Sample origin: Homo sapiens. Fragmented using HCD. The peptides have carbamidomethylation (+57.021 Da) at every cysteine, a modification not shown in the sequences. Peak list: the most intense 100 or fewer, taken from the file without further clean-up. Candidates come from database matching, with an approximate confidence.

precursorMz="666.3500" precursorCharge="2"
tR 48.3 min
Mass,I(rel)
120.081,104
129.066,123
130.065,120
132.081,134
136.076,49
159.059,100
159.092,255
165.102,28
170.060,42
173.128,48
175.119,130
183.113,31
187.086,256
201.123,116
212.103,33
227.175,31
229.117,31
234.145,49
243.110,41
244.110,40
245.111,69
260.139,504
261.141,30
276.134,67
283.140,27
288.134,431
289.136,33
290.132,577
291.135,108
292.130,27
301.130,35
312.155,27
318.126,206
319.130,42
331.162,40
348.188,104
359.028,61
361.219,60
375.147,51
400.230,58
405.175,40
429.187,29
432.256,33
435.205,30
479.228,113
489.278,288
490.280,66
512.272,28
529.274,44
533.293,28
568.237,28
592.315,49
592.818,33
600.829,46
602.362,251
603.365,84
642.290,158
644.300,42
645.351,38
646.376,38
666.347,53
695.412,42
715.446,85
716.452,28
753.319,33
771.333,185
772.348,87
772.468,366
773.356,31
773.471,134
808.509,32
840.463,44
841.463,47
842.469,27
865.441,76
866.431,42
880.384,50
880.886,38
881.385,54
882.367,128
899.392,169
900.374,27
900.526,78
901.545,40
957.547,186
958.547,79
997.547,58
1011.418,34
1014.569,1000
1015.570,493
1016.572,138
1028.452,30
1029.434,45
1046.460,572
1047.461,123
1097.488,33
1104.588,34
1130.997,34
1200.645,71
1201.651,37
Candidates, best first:
1. MWGGQGLLGASVR (prob. 99%)
Mods: none | Theoretical neutral mass: 1330.6816 Da | Precursor error: +2.9 ppm | Share of listed intensity explained: 51% | Source protein: Golgi reassembly-stacking protein 1 (GORASP1, Q9BQQ3) | Order not fixed by the main ion series: S11-V12
Interpreted peaks: 175.119 [y1], 361.219 [y3], 432.256 [y4], 489.278 [y5], 602.362 [y6], 715.446 [y7], 772.468 [y8], 900.526 [y9], 957.547 [y10], 1014.569 [y11], 1200.645 [y12], 600.829 [y12++], 318.126 [b2], 375.147 [b3], 997.547 [y11-NH3], 592.315 [y12-NH3++], 290.132 [a2], 666.347 [p++], 129.066 [GA internal], 227.175 [LL internal], 243.110 [GGQ internal], 244.110 [WG internal], 301.130 [WGG internal], 429.187 [WGGQ internal], 159.092 [immonium W], 291.135 [a2 13C], 319.130 [b2 13C], 490.280 [y5 13C], 592.818 [y12-NH3++ 13C], 603.365 [y6 13C], 716.452 [y7 13C], 773.471 [y8 13C], 958.547 [y10 13C], 1015.570 [y11 13C], 1016.572 [y11 13C2], 1201.651 [y12 13C]